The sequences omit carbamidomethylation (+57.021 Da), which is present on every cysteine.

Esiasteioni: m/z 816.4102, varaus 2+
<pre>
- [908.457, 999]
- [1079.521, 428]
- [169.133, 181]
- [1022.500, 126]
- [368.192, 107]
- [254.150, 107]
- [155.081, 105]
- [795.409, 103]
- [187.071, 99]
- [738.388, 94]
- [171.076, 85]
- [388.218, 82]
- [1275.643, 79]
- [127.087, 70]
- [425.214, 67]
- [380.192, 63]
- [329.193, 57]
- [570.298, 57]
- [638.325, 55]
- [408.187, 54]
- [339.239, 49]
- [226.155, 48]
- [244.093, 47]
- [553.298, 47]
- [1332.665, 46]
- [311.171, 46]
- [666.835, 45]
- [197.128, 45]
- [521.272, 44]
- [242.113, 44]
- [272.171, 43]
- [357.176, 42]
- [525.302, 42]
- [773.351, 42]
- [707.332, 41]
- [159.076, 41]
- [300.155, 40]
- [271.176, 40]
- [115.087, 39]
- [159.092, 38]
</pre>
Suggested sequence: GELGPVGNP(+15.99)GPAGP(+15.99)AGPR (70%)
Measured neutral mass: 1630.806 Da
Peak identities: 272.171 = y2, 329.193 = y3, 570.298 = y6, 738.388 = y8, 795.409 = y9, 908.457 = y10, 1022.500 = y11, 1079.521 = y12, 1275.643 = y14, 638.325 = y14²⁺, 1332.665 = y15, 666.835 = y15²⁺, 187.071 = b2, 300.155 = b3, 357.176 = b4, 553.298 = b6, 707.332 = b8-NH3, 159.076 = a2, 525.302 = a6, 127.087 = int. GP-CO, 155.081 = int. GP, 169.133 = int. PV-CO, 171.076 = int. P(+15.99)G, 197.128 = int. PV, 242.113 = int. AGP(+15.99), 254.150 = int. GPV, 311.171 = int. GPVG, 368.192 = int. PVGN

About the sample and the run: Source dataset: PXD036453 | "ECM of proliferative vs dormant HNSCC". The study's record names Homo sapiens and Mus musculus. The study characterizes the extracellular matrix composition of proliferative versus dormant head and neck squamous cell carcinoma (HEp3) xenografts to identify ECM niche components that instruct tumor cell dormancy. Tumors were decellularized to enrich insoluble ECM proteins, which were analysed by label-free proteomics. Conditions of this sample: strain: HEp3; material: tumor xenograft; health: head and neck squamous cell carcinoma; tumor state: proliferative; extract: decellularized ECM-enriched insoluble fraction. Cleavage enzyme: trypsin. Spectra were acquired on LTQ Orbitrap Velos.